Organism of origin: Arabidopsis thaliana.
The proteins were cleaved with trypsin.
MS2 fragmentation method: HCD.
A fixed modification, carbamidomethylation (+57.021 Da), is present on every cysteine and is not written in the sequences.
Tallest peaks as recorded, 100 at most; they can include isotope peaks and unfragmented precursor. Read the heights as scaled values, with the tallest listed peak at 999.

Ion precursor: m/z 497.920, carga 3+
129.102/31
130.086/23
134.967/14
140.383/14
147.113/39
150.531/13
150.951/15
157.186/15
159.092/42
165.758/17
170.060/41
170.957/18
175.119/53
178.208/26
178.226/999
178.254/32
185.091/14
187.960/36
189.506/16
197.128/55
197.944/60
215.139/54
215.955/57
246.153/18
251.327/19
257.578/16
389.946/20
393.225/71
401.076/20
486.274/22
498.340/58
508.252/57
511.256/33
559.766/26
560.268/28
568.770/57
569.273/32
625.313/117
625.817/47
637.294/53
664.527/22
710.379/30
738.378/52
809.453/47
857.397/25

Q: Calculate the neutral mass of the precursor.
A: Applying (m/z − 1.00728) × 3 yields 1490.738 Da.

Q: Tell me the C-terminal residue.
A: R = arginine.

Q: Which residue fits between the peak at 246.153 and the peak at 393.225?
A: It works out to 147.072, which fits phenylalanine (F) (residue mass 147.068).

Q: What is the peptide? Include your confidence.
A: ELLDREVEDFAR, 99%

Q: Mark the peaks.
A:
  175.119 y1
  215.139 a2
  246.153 y2
  393.225 y3
  508.252 y4
  511.256 y8++
  559.766 y9-H2O++
  560.268 y9-H2O++ isotope
  568.770 y9++
  569.273 y9++ isotope
  625.313 y10++
  625.817 y10++ isotope
  637.294 y5
  738.378 b6-H2O

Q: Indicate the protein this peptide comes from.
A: SKP1-like protein 21 (ASK21, Q8LF97), residues 302 to 313 (shared; other genes: 4).

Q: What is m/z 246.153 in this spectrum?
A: m/z 246.153 corresponds to y2, i.e. the last 2 residues (AR), charge 1+.

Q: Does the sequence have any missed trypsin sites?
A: Missed sites: 1, after R5.